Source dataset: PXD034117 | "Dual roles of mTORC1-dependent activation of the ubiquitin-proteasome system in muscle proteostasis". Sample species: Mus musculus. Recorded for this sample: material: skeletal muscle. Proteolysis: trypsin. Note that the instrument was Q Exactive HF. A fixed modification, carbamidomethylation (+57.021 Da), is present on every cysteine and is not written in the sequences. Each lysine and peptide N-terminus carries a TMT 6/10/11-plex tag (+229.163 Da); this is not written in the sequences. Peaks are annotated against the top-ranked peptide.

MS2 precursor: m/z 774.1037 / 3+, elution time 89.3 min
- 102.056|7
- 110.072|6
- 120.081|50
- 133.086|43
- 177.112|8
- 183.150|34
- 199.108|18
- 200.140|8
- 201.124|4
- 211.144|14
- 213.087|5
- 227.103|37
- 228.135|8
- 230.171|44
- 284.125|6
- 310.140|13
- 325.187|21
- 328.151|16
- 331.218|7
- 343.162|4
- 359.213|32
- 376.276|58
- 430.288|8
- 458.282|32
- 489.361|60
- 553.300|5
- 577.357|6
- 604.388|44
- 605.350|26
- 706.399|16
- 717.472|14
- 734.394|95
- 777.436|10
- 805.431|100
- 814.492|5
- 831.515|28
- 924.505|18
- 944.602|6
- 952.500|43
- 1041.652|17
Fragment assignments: 376.276 [y1 +K]; 489.361 [y2 +I]; 604.388 [y3 +D]; 717.472 [y4 +I]; 831.515 [y5 +N]; 944.602 [y6 +I]; 1041.652 [y7 +P]; 359.213 [b1 +E]; 458.282 [b2 +V]; 605.350 [b3 +F]; 734.394 [b4 +E]; 805.431 [b5 +A]; 952.500 [b6 +F]; 814.492 [y5-NH3]; 331.218 [a1]; 430.288 [a2]; 577.357 [a3]; 706.399 [a4]; 777.436 [a5]; 924.505 [a6]; 183.150 [int PI-CO]; 199.108 [int TP]; 200.140 [int IN-CO]; 211.144 [int PI]; 227.103 [int PE]; 228.135 [int IN]; 310.140 [int PET-H2O]; 325.187 [int PIN]; 328.151 [int PET]; 343.162 [int NID]; 553.300 [int PINID]; 102.056 [E immonium]; 120.081 [F immonium]; 230.171 [intact tag]
Proposed peptide: EVFEAFPETPINIDIK 99%
Mods: only the fixed ones; Chemical formula: C103[13C]8H172N20[15N]2O31; Monoisotopic mass: 2319.2768 Da; Matched intensity: 93%; Protein match: Lysophospholipase D GDPD1 (Gdpd1, Q9CRY7); Location: 138-153; Organism: Mus musculus; Precursor neutral mass: 2319.289 Da